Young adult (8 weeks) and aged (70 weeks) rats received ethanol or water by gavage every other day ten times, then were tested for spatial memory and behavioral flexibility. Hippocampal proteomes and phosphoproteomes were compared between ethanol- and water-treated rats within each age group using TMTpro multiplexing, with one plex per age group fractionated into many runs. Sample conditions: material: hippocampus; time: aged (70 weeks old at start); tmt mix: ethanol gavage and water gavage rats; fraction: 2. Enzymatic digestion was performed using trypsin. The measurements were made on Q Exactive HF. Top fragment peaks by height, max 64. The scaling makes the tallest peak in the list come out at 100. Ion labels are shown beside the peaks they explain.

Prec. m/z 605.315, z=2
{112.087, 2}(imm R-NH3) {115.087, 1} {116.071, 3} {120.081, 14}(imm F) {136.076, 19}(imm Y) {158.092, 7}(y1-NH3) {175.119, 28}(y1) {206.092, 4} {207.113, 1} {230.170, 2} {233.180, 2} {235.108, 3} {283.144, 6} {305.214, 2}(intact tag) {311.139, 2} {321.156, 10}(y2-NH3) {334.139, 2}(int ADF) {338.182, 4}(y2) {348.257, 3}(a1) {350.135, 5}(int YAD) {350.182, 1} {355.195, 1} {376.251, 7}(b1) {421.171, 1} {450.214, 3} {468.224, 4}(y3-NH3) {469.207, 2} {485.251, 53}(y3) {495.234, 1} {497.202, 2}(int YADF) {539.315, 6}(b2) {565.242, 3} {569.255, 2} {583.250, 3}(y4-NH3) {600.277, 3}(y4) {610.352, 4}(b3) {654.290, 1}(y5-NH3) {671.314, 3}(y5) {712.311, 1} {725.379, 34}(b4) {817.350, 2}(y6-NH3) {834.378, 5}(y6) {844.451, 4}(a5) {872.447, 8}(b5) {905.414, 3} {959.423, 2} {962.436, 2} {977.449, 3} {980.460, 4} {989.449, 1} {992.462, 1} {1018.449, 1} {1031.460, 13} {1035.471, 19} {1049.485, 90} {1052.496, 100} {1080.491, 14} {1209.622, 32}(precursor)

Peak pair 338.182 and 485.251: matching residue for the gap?
The separation is 147.069, consistent with phenylalanine (F) at residue mass 147.068.

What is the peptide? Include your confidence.
(tmtpro)-AYADFYR (confident)